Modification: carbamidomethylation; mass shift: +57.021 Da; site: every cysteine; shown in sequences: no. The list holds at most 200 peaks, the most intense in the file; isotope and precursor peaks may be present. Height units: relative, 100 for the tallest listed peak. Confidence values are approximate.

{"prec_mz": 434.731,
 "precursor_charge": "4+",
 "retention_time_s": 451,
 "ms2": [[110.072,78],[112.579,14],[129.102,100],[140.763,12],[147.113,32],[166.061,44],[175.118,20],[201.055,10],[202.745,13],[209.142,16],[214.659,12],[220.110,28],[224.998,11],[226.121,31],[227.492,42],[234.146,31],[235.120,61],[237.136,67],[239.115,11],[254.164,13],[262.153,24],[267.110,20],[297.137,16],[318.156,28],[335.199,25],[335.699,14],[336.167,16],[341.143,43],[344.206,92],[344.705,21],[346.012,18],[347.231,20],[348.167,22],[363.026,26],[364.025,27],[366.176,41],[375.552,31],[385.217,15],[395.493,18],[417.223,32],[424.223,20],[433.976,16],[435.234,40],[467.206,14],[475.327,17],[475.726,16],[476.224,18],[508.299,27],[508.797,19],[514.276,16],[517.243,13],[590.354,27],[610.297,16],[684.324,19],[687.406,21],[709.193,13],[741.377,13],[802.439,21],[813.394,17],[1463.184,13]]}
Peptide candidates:
  VHESQKPQDPDKLSK, 0.99
Mods: none; Formula: C74H122N22O26; Share of listed intensity explained: 43%; Bonds covered: 10 of 14; Source protein: Cap-specific mRNA (nucleoside-2'-O-)-methyltransferase 1 (CMTR1, A2VE39); Residues: 809-823
Annotation:
mz,ion
147.113,y1
234.146,y2
347.231,y3
475.327,y4
590.354,y5
687.406,y6
344.206,y6++
802.439,y7
514.276,y9++
237.136,b2
366.176,b3
129.102,y1-H2O
335.199,y6-H2O++
741.377,y13-H2O++
348.167,b3-H2O
209.142,a2
110.072,immonium H
335.699,y6-H2O++ isotope
344.705,y6++ isotope

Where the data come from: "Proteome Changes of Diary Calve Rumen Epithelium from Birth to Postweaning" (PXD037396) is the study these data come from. Species of origin: Bos taurus. The sample: strain: Holstein; material: rumen epithelium. Digestion enzyme: trypsin. The instrument was Q Exactive HF, and the fragmentation method was HCD.